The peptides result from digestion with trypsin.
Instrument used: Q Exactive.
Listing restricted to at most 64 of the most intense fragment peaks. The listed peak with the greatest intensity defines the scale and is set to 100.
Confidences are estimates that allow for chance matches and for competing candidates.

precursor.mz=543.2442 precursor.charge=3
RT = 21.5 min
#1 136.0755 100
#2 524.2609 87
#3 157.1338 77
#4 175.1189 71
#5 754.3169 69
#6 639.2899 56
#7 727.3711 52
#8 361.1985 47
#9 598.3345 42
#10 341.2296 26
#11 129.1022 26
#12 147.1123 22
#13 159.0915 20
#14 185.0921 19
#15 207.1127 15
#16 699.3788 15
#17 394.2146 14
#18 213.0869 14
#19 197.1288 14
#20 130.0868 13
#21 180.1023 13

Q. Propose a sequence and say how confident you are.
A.
1) AIRQEEM[+15.9949]DDYWR	99%

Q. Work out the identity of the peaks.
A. 136.0755 is imm Y; 157.1338 is a(2); 159.0915 is imm W; 175.1189 is y(1); 341.2296 is b(3); 361.1985 is y(2); 524.2609 is y(3); 598.3345 is b(5); 639.2899 is y(4); 699.3788 is a(6); 727.3711 is b(6); 754.3169 is y(5)